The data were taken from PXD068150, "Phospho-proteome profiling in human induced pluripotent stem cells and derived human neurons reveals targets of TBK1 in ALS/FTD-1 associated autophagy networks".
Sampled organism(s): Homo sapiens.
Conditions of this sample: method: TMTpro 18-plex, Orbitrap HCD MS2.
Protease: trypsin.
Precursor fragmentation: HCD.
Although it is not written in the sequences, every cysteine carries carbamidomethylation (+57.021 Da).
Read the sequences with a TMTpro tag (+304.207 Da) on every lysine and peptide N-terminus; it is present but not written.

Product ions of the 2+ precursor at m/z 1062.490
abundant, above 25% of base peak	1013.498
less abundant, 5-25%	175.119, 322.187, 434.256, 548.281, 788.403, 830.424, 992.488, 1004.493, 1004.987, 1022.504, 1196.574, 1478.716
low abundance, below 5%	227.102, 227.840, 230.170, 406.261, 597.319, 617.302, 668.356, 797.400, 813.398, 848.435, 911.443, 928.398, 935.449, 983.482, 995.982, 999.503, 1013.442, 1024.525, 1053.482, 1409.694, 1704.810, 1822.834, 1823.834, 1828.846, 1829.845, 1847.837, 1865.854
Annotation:
parent-H3PO4++	1013.498
y_4	548.281
b_8	1196.574
y_7-H3PO4	830.424
y_2	322.187
b_1	434.256
b_11-H3PO4	1478.716
y_1	175.119
b_4	797.400
b_3	668.356
b_2	597.319
y_5-H3PO4	617.302
b_5	911.443
parent-H2O++	1053.482
y_7	928.398
b_6	1024.525
b_13-H3PO4	1704.810
int PE	227.102
b_10	1409.694
a_1	406.261
Top hit: EYAENIGDGRS[+79.9663]PEFR
Conf.: 0.99
Could also be: none found
Bond coverage: 11 of 14
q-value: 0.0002
Protein match: Beta-catenin-like protein 1 (CTNNBL1, Q8WYA6)
Location: 535-549
Species: Homo sapiens
Neutral mass: 2122.965 Da
Order not shown by the fragments: G7-D8, G9-R10, P12-E13